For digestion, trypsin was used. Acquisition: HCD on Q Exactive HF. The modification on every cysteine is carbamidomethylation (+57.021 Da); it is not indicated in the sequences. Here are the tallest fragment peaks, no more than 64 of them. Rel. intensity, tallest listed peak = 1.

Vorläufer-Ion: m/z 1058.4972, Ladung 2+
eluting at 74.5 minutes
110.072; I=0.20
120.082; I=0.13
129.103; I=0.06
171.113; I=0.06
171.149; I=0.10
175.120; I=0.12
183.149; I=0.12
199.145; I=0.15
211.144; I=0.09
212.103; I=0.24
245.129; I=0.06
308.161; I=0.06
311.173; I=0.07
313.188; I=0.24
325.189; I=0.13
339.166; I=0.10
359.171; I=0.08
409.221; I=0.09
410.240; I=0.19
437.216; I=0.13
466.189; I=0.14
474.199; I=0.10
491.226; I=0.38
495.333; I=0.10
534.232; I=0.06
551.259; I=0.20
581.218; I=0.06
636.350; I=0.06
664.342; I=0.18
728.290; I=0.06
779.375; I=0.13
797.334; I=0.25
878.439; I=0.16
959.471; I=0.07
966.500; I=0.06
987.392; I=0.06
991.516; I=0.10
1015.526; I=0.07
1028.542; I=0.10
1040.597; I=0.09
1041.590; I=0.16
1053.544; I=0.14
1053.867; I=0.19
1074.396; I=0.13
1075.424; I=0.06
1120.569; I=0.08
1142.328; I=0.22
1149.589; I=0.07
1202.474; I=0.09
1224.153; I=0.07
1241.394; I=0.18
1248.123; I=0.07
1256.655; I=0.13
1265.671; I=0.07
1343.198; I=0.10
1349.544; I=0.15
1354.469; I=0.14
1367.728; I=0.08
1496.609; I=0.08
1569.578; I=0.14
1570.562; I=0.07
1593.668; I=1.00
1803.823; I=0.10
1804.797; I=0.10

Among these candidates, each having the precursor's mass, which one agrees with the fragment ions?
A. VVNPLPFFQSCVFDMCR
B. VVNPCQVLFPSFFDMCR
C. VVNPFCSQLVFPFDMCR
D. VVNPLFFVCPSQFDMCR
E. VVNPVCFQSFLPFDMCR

VVNPLPFFQSCVFDMCR (A).

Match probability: 99%
Annotation: 120.082 = immonium F, 171.149 = a2, 175.120 = y1, 199.145 = b2, 311.173 = int(VNP), 313.188 = b3, 325.189 = int(NPL), 410.240 = b4, 466.189 = y3, 581.218 = y4, 728.290 = y5, 797.334 = y12²⁺, 987.392 = y7, 1202.474 = y9, 1349.544 = y10, 1496.609 = y11, 1593.668 = y12, 1803.823 = y14